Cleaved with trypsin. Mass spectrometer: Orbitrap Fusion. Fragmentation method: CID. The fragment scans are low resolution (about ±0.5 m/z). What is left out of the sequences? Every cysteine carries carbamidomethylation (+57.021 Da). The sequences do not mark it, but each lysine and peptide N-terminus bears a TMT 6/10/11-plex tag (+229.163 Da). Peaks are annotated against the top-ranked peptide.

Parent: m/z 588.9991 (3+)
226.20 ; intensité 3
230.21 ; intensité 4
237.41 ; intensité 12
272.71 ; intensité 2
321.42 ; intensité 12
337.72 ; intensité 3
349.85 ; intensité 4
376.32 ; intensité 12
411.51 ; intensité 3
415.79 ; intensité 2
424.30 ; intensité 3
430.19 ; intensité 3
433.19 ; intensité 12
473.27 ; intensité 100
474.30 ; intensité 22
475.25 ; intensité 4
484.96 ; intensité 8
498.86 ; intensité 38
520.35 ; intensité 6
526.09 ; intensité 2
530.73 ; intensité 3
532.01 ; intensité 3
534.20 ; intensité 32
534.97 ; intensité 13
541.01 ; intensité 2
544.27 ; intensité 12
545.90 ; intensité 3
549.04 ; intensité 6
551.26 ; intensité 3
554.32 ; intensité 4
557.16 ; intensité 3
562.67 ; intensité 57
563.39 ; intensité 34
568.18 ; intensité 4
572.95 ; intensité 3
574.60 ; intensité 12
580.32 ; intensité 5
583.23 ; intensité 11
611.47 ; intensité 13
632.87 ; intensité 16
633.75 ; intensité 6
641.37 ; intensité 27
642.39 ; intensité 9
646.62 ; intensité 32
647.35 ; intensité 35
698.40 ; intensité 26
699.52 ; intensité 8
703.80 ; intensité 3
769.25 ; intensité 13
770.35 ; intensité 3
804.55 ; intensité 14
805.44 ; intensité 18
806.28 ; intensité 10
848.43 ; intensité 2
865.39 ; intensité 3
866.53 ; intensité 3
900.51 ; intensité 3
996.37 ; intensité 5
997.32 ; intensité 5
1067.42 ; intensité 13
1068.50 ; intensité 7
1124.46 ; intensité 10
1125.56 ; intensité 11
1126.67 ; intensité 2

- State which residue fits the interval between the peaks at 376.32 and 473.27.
  Here the gap is 96.95, a match for proline (P) with its residue mass of 97.05.

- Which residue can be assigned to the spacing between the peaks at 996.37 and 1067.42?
  The two peaks differ by 71.05; this matches alanine (A), residue mass 71.04.

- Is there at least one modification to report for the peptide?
  Negative.

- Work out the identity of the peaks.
  376.32 y(1)
473.27 y(2)
237.41 y(2)^2
544.27 y(3)
272.71 y(3)^2
641.37 y(4)
321.42 y(4)^2
698.40 y(5)
349.85 y(5)^2
900.51 y(7)
865.39 b(5)
433.19 b(5)^2
996.37 b(6)
498.86 b(6)^2
1067.42 b(7)
534.20 b(7)^2
1124.46 b(8)
562.67 b(8)^2
611.47 b(9)^2
646.62 b(10)^2
848.43 b(5)-17
474.30 y(2) M+1
642.39 y(4) M+1
699.52 y(5) M+1
1068.50 b(7) M+1

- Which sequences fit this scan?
  RTNTYMAGPAPK - almost certain

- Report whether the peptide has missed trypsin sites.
  1, located after R1.

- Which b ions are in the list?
  b5, b6, b7, b8, b9 and b10.

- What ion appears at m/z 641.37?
  m/z 641.37 is due to y(4), that is, the last 4 residues (PAPK), charge 1+.